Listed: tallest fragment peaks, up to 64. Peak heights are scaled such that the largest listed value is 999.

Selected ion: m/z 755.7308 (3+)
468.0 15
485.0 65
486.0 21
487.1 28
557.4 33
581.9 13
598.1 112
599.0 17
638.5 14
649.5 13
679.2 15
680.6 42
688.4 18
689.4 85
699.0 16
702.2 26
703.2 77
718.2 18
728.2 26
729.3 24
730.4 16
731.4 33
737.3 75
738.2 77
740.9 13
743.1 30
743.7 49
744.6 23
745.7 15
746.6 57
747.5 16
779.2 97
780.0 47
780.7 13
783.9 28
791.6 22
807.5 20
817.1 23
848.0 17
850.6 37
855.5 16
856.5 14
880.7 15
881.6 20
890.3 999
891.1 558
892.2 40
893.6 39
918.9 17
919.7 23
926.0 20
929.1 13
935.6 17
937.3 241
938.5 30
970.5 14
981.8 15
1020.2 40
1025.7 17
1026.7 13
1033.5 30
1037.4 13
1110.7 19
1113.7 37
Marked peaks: 817.1 [y14++] | 1020.2 [y17++ +YDK] | 746.6 [b6] | 779.2 [b13++] | 747.5 [b6 isotope]
Best match: LLYDKLDELHGIFAHTSHR
Assignment confidence: fairly confident, 90%
Could also be: -
Mass error: +0.2 ppm | Intensity explained: 6% | Cleavages seen: 4 of 18 | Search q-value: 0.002 | Source protein: adenylate kinase (CHLRE_07g325723v5, A8JH21) | Organism: Chlamydomonas reinhardtii | Neutral mass: 2264.171 Da | Residues the ladder does not order: Y3-K5, D7-F13, A14-R19

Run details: Derived from Chlamydomonas reinhardtii. The protease used was trypsin. Low-resolution MS/MS; allow 0.5 m/z on fragment masses.